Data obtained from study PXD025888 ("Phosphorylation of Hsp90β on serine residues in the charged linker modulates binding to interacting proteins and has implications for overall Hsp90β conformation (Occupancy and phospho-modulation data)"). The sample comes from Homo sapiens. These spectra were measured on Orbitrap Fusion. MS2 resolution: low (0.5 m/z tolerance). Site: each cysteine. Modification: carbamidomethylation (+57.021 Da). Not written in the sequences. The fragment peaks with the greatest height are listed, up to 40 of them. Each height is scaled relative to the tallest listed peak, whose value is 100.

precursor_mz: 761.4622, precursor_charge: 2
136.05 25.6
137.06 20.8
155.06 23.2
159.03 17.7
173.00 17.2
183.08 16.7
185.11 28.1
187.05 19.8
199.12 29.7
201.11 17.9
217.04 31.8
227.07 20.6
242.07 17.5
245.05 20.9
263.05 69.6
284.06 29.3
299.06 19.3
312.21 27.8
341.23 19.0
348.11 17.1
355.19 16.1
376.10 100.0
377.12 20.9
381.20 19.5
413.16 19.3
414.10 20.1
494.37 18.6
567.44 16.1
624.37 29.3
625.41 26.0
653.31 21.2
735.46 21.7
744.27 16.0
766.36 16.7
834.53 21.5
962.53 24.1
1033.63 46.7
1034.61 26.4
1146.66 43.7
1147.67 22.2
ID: M[+15.9949]DILAQVLQILLK[+8.0142]
Posterior probability: 99%
Also possible: n/a
Error: +0.5 ppm
Matched intensity: 48%
Bonds covered: 9 of 12
Source protein: Cullin-1 (CUL1, Q13616)
Species: Homo sapiens
Observed mass: 1520.910 Da
Stretches of unproven order: M1-D2, L8-Q9
Ion assignments: b3 376.10 | b2 263.05 | y9 1033.63 | y10 1146.66 | y9 iso1 1034.61 | y8 962.53 | y1 155.06 | y10 iso1 1147.67 | y6 735.46 | y7 834.53 | b2-H2O 245.05 | b3 iso1 377.12 | y3 381.20 | y4 494.37 | a3 348.11